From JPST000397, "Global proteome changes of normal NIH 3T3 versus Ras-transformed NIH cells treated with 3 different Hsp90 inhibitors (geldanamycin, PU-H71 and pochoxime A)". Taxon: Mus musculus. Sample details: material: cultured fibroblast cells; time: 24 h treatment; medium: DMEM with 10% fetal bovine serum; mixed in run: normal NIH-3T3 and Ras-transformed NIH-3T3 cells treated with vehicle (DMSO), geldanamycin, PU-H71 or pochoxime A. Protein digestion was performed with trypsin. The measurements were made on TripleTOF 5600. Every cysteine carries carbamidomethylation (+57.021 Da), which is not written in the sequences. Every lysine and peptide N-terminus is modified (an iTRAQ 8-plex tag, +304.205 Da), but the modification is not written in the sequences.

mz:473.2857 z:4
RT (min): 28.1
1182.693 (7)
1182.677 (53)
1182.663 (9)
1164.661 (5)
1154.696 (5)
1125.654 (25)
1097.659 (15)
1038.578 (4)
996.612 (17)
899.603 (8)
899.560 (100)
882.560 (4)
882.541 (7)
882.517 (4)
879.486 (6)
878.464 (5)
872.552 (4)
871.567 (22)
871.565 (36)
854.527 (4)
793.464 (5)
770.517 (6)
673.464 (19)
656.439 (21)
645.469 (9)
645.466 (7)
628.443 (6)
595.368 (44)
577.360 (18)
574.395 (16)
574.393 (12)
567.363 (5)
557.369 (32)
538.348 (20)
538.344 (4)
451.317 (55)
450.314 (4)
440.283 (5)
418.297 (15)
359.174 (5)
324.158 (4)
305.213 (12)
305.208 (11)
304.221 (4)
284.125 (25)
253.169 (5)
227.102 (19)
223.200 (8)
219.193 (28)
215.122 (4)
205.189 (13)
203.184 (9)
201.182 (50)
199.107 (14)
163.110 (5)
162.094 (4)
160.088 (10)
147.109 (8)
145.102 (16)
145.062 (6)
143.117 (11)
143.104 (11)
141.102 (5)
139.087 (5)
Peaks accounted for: 451.32: y1 +K, 538.35: y2 +S, 595.37: y3 +G, 418.30: b1 +L, 574.40: b2 +R, 673.46: b3 +V, 770.52: b4 +P, 899.56: b5 +E, 996.61: b6 +P, 1125.65: b7 +E, 1182.68: b8 +G, 577.36: y3-H2O, 557.37: b2-NH3, 656.44: b3-NH3, 1164.66: b8-H2O, 645.47: a3, 871.57: a5, 1097.66: a7, 145.06: int. GS, 199.11: int. PE-CO, 227.10: int. PE, 284.13: int. PEG, 305.21: intact tag
Top hit: LRVPEPEGLGSK, probability 0.99
Modifications: only the fixed ones
Chemical formula: C70[13C]14H144N22[15N]2O24
Theoretical neutral mass: 1889.1196 Da
Share of listed intensity explained: 62%
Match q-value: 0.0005
Protein: Isoform PLEC-1A of Plectin (Plec, Q9QXS1-3)